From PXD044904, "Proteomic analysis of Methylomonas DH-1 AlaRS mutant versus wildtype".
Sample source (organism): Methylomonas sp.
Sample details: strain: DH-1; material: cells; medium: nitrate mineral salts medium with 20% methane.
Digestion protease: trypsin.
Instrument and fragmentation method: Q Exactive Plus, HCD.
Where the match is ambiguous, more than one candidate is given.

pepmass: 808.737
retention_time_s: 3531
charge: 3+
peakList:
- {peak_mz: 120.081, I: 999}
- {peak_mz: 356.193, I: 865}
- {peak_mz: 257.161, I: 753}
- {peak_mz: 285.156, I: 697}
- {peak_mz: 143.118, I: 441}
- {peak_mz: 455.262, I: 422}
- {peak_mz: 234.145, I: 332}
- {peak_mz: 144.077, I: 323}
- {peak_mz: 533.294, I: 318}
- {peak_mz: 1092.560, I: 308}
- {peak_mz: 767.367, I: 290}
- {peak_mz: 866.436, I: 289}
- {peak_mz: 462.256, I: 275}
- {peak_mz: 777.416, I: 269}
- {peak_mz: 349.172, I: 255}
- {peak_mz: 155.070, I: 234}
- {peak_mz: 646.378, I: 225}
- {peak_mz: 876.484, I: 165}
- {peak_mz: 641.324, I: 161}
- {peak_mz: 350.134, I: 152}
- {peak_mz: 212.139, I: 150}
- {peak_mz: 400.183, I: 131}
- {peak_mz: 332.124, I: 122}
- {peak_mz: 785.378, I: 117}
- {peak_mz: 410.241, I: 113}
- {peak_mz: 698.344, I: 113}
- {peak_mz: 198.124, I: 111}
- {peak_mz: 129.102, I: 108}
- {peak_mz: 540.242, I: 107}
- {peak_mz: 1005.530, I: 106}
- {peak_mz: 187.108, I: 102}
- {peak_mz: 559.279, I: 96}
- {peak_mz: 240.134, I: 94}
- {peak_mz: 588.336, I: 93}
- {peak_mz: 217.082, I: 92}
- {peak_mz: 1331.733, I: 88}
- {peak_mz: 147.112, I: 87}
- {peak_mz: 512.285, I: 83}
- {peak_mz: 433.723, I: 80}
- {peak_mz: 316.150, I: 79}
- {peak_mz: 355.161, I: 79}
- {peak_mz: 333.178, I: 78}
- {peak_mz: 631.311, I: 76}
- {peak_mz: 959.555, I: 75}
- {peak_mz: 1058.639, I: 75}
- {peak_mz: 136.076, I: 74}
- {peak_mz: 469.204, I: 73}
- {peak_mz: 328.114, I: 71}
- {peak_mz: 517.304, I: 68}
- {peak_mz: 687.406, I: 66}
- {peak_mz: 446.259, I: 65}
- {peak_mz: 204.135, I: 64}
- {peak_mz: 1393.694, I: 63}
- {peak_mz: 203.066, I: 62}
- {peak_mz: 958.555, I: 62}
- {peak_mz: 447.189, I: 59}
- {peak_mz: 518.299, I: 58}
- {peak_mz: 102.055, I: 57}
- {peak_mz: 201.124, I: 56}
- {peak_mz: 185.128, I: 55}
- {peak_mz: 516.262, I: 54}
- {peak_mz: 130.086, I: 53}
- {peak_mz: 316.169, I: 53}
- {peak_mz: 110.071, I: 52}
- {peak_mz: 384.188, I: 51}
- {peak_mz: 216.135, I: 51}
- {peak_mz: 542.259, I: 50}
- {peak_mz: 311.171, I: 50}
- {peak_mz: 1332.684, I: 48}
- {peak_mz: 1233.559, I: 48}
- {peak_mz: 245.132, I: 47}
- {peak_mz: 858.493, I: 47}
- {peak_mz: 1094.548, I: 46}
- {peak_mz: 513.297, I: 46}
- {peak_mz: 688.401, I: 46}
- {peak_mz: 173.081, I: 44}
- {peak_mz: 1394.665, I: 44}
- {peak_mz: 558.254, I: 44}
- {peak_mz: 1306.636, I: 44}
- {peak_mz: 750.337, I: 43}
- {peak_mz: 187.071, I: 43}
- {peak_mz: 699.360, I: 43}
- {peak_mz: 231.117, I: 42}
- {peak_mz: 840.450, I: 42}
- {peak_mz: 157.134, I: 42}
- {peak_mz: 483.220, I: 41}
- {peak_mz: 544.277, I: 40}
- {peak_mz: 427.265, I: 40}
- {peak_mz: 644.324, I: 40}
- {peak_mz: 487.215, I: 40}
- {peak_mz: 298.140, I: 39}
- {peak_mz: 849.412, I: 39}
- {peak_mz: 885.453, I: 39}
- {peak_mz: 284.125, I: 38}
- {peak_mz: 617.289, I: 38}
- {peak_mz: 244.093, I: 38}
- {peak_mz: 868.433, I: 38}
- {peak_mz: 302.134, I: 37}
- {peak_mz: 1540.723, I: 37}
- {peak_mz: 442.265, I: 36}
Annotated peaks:
* 147.11 = y1 +K
* 234.15 = y2 +S
* 349.17 = y3 +D
* 462.26 = y4 +L
* 533.29 = y5 +A
* 646.38 = y6 +L
* 777.42 = y7 +M
* 876.48 = y8 +V
* 1005.53 = y9 +E
* 1092.56 = y10 +S
* 1393.69 = y13 +SDV
* 285.16 = b2 +[Carbamidomethyl]-IN
* 356.19 = b3 +A
* 455.26 = b4 +V
* 512.29 = b5 +G
* 641.32 = b6 +E
* 698.34 = b7 +G
* 785.38 = b8 +S
* 129.10 = y1-H2O
* 130.09 = y1-NH3
* 216.14 = y2-H2O
* 516.26 = y5-NH3
* 767.37 = b8-H2O
* 866.44 = b9-H2O
* 143.12 = a1
* 257.16 = a2
* 427.27 = a4
* 157.13 = internal LA-CO
* 185.13 = internal LA
* 187.07 = internal GE
* 187.11 = internal SV
* 203.07 = internal SD
* 217.08 = internal SE
* 231.12 = internal VM
* 244.09 = internal GEG
* 245.13 = internal ML
* 284.13 = internal SDV-H2O
* 298.14 = internal VSE-H2O
* 302.13 = internal SDV
* 316.15 = internal VSE
* 316.17 = internal MLA
* 332.12 = internal FSD-H2O
* 350.13 = internal FSD
* 447.19 = internal SEVM
* 102.06 = imm E
* 120.08 = imm F
Likeliest peptide: [Carbamidomethyl]-INAVGEGSVFSDVSEVMLALDSK, 75%